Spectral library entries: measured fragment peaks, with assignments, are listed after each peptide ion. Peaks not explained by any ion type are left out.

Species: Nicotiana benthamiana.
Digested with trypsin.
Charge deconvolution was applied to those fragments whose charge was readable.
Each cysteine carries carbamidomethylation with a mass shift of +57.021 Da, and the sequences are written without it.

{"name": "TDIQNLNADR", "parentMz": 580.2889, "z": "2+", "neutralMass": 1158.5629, "ms2": [[1159.575, 100, "precursor"], [702.351, 83, "y6"], [830.410, 78, "y7"], [217.082, 35, "b2"], [475.225, 33, "y4"], [813.383, 27, "y7-NH3"], [588.309, 27, "y5"], [175.119, 27, "y1"], [943.493, 23, "y8"], [812.398, 15, "y7-H2O"], [242.150, 12, "int IQ"], [189.087, 10, "a2"], [101.071, 10, "Imm-Q"], [330.165, 8, "b3"], [361.183, 7, "y3"], [555.238, 5, "b5-NH3"]]}
Match probability: 0.99

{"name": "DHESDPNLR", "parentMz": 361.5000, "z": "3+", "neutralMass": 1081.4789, "ms2": [[175.119, 100, "y1"], [499.299, 33, "y4"], [584.194, 22, "b5"], [253.093, 22, "b2"], [288.203, 19, "y2"], [158.092, 18, "y1-NH3"], [402.246, 16, "y3"], [110.071, 11, "Imm-H"], [385.220, 10, "y3-NH3"], [469.167, 9, "b4"], [382.135, 8, "b3"], [451.156, 8, "b4-H2O"], [241.639, 7, "y4-NH3 2+"], [482.272, 7, "y4-NH3"]]}
Match probability: 0.99

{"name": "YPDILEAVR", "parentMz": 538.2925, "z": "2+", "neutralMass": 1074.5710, "ms2": [[912.515, 100, "y8"], [815.462, 63, "y7"], [136.076, 40, "Imm-Y"], [587.351, 37, "y5"], [700.435, 27, "y6"], [213.087, 25, "int PD"], [474.267, 19, "y4"], [1075.578, 15, "precursor"], [326.171, 12, "int PDI"], [175.119, 11, "y1"], [233.128, 10, "a2"], [376.150, 9, "b3"], [345.225, 8, "y3"], [261.124, 7, "b2"], [185.092, 5, "int PD-CO"]]}
Match probability: 0.99

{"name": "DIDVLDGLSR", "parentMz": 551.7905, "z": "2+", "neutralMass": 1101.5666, "ms2": [[201.123, 100, "a2"], [874.461, 93, "y8"], [660.366, 69, "y6"], [344.145, 49, "b3"], [547.283, 35, "y5"], [432.256, 33, "y4"], [229.118, 28, "b2"], [759.434, 26, "y7"], [187.107, 9, "int DV-CO"], [443.213, 9, "b4"], [175.119, 6, "y1"], [415.217, 6, "a4"], [215.102, 5, "int DV"], [262.151, 4, "y2"], [856.448, 2, "y8-H2O"], [326.134, 2, "b3-H2O"], [857.439, 2, "y8-NH3"], [328.186, 2, "int IDV"], [375.234, 1, "y3"], [286.139, 1, "int LDG"], [245.124, 1, "y2-NH3"], [530.256, 1, "y5-NH3"]]}
Match probability: 0.99

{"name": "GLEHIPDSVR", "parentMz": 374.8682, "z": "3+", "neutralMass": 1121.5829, "ms2": [[573.299, 100, "y5"], [143.118, 74, "a2"], [267.109, 37, "int EH"], [249.098, 27, "int EH-H2O"], [175.119, 26, "y1"], [380.193, 25, "int LEH"], [361.219, 24, "y3"], [686.382, 21, "y6"], [110.071, 11, "Imm-H"], [437.213, 10, "b4"], [934.475, 8, "y8-H2O"], [362.183, 8, "int LEH-H2O"], [171.113, 7, "b2"], [550.299, 6, "b5"], [477.247, 6, "int EHIP"], [555.287, 5, "y5-H2O"], [823.440, 4, "y7"]]}
Match probability: 0.99